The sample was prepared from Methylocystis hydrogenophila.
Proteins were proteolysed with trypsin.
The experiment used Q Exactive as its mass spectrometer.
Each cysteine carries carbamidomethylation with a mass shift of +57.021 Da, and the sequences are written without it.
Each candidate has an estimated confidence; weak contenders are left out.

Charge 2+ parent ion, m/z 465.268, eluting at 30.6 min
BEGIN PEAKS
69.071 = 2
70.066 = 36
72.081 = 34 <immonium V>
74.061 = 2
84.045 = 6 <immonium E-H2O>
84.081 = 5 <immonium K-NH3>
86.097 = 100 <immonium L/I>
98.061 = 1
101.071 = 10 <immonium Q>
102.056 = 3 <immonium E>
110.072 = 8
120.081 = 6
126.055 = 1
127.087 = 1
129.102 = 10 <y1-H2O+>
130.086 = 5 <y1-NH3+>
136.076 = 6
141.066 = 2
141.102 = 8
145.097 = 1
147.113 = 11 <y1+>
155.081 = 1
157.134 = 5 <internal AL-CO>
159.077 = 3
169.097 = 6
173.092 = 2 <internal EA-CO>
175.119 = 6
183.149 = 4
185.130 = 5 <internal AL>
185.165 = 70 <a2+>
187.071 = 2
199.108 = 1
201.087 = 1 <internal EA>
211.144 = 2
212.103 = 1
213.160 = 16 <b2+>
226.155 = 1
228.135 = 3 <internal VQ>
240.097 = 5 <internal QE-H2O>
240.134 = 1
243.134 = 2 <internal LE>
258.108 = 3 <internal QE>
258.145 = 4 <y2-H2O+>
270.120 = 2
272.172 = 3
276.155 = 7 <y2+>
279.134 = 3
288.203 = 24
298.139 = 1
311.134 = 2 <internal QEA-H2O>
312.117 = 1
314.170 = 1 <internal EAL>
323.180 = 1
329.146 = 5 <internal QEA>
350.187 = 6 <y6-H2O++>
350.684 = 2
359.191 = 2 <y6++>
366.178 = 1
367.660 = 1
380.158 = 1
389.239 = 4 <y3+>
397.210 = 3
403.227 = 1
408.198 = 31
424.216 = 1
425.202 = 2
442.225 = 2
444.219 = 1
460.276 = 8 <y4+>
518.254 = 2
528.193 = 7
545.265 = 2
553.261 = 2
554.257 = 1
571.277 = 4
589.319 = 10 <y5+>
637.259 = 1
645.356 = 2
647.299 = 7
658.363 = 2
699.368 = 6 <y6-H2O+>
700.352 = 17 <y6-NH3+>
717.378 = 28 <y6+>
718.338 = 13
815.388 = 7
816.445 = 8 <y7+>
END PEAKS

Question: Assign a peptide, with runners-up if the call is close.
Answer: LVQEALEK
P(correct): 99%

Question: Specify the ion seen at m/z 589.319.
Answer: m/z 589.319 is assigned as y5+, that is, the last 5 residues (EALEK), charge 1+.

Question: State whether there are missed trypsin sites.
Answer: No missed cleavages.

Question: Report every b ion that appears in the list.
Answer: b2.

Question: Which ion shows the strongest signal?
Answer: That's immonium L/I at m/z 86.097, in other words the immonium ion of leucine or isoleucine.